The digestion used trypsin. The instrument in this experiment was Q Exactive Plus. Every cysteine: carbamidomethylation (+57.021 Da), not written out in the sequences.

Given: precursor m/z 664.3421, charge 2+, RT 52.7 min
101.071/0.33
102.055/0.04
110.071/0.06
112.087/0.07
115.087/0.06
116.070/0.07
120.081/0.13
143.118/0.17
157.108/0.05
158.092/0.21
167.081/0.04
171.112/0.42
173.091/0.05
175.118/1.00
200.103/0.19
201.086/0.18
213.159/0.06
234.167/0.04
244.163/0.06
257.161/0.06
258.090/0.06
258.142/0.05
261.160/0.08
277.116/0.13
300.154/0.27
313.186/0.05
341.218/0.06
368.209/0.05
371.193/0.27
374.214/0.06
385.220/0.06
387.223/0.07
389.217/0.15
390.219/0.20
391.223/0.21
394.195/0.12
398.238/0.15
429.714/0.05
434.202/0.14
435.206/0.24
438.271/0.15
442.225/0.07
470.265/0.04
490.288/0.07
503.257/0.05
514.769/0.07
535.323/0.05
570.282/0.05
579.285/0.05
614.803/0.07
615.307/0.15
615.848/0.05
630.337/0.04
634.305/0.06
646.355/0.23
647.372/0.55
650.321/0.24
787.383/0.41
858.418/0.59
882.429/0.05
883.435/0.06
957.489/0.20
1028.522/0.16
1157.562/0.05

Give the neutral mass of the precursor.
1326.670 Da. Working: subtract the proton mass 1.00728 from the m/z, then multiply by 2.

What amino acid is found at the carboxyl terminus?
The residue is arginine (R).

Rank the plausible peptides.
#1 VAEAVAHFEAQR (confidence 99%)

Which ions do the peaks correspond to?
m/z 101.07: imm Q
m/z 102.06: imm E
m/z 110.07: imm H
m/z 112.09: imm R-NH3
m/z 120.08: imm F
m/z 143.12: a2+
m/z 157.11: y1-H2O+
m/z 158.09: y1-NH3+
m/z 171.11: b2+
m/z 173.09: AE-CO internal
m/z 175.12: y1+
m/z 200.10: AQ internal
m/z 201.09: AE internal
m/z 277.12: FE internal
m/z 300.15: b3+
m/z 371.19: b4+
m/z 374.21: y3+
m/z 394.20: y6++
m/z 429.71: y7++
m/z 470.27: b5+
m/z 503.26: y4+
m/z 514.77: y9++
m/z 570.28: y10-H2O++
m/z 579.29: y10++
m/z 614.80: y11++
m/z 650.32: y5+
m/z 787.38: y6+
m/z 858.42: y7+
m/z 957.49: y8+
m/z 1028.52: y9+
m/z 1157.56: y10+